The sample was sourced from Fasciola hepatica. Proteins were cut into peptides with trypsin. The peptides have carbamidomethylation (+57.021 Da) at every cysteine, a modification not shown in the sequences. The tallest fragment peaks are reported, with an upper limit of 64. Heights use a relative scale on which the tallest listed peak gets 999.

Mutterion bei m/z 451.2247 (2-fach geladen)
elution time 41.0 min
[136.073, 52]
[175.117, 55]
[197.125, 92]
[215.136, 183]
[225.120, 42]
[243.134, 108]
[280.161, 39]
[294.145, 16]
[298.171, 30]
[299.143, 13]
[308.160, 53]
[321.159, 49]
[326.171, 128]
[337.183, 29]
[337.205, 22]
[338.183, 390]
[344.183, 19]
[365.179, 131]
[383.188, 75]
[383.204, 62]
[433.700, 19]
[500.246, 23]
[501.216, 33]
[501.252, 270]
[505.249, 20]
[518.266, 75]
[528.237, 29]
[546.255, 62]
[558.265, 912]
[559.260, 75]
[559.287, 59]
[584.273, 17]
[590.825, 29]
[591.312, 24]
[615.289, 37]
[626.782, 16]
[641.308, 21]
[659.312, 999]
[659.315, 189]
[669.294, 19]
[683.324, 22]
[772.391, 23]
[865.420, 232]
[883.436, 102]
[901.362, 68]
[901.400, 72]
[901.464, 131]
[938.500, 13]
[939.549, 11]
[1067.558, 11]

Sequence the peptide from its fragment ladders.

In neutral form, the 2+ precursor at m/z 451.2247 has a mass of 900.435 Da.

y series, read from the C-terminus, starting from water plus a proton (19.018):
y1 175.117: +156.099 = R
y2 338.183: +163.066 = Y
y3 501.252: +163.069 = Y
y4 558.265: +57.013 = G
y5 659.315: +101.050 = T
y6 772.391: +113.076 = L/I
Beyond the last y ion, up to the whole peptide (MH+): 129.05 = E

Here is the b series, read from the N-terminus and starting from a proton (1.007):
b2 243.134: +242.127 = tentatively E + L/I, or K + N, order unknown
b3 344.183: +101.049 = T

Match: ELTGYYR, calculated mass 900.434 Da. The masses do not tell L from I, so that choice is not read from the ladders.

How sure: 0.99
Fragment ions: {"Y immonium": 136.07, "y1": 175.12, "a2": 215.14, "b2-H2O": 225.12, "b2": 243.13, "y2-NH3": 321.16, "b3-H2O": 326.17, "y2": 338.18, "b3": 344.18, "b4-H2O": 383.19, "y3": 501.25, "b5-H2O": 546.26, "y4": 558.27, "y5-H2O": 641.31, "y5": 659.32, "y6": 772.39}